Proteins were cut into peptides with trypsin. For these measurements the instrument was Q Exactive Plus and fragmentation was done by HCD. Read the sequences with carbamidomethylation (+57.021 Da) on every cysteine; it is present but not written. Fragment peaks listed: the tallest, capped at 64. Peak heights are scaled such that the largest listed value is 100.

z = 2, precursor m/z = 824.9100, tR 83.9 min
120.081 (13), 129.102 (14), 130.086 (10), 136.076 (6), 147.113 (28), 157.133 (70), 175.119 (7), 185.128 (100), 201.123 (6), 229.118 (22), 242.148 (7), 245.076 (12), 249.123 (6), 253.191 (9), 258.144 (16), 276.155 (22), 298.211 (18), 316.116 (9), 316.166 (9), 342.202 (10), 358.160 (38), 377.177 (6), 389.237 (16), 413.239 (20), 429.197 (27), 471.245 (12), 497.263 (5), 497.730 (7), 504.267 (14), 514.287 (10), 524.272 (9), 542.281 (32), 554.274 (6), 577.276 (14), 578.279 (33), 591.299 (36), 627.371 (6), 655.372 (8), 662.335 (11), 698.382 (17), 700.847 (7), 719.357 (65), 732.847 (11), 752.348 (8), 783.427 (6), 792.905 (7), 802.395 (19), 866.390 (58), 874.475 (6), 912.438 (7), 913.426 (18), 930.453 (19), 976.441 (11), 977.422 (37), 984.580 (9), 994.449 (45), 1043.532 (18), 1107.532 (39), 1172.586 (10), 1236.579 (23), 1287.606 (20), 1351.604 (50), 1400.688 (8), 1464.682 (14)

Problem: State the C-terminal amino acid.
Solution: Lysine (K)

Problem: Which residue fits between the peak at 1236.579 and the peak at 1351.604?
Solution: That is a gap of 115.025, so it matches aspartate (D) (residue mass 115.027).

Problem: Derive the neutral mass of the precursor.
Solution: The neutral mass is 1647.805 Da, from (m/z − 1.00728) × 2.

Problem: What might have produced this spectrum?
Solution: ALLDELQM[Oxidation]GASDIEK [near certain]

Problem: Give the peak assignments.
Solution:
ion	m/z
b2	185.13
a2	157.13
y7	719.36
y8	866.39
y12	1351.60
y9	994.45
y10	1107.53
int LDE	358.16
y9-NH3	977.42
y5	591.30
b5	542.28
y1	147.11
y11	1236.58
y2	276.16
int LD	229.12
y12-CH4SO	1287.61
b4	413.24
y8-CH4SO	802.40
b8	930.45
b3	298.21
b8-NH3	913.43
y10-CH4SO	1043.53
y2-H2O	258.14
y3	389.24
y13	1464.68
y4	504.27
y1-H2O	129.10
int DE	245.08
int LLDE	471.25
y13²⁺	732.85
y6	662.34
y9-H2O	976.44
a5	514.29
y1-NH3	130.09
y11-CH4SO	1172.59
int LLD	342.20
b5-H2O	524.27
b6	655.37
y13-CH4SO	1400.69
p-CH4SO²⁺	792.91
y13-CH4SO²⁺	700.85
int LQ	242.15
b8-H2O	912.44
y9²⁺	497.73
int LD-CO	201.12
b7	783.43
a6	627.37
y10²⁺	554.27

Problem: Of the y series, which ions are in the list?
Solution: y1, y2, y3, y4, y5, y6, y7, y8, y9, y10, y11, y12 and y13.

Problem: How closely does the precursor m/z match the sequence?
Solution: The calculated m/z comes out at 824.9086, for an error of +1.8 ppm.

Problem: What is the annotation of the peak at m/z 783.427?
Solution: That's b7 at m/z 783.427, in other words the first 7 residues (ALLDELQ), charge 1+.